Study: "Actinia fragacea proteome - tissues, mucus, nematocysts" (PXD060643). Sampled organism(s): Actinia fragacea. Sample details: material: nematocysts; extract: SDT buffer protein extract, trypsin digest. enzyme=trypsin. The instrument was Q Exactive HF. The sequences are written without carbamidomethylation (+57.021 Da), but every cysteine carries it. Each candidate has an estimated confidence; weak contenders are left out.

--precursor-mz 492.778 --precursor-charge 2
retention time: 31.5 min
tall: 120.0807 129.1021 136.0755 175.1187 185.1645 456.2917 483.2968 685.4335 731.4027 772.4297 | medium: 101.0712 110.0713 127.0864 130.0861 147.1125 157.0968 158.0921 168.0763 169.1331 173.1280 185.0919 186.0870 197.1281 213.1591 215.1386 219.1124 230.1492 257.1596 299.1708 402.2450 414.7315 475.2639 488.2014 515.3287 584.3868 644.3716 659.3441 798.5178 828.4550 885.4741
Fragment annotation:
175.1187  y1 +R
402.2450  y3 +IN
515.3287  y4 +I
644.3716  y5 +E
731.4027  y6 +S
828.4550  y7 +P
414.7315  y7^2
885.4741  y8 +G
157.0968  b2 +VG
158.0921  y1-NH3
129.1021  a2
Leading candidate: VGPSEIINR (99%)
Formula: C42H73N13O14 | Theoretical neutral mass: 983.5400 Da | Share of listed intensity explained: 35% | Backbone bonds with an ion: 7 of 8 | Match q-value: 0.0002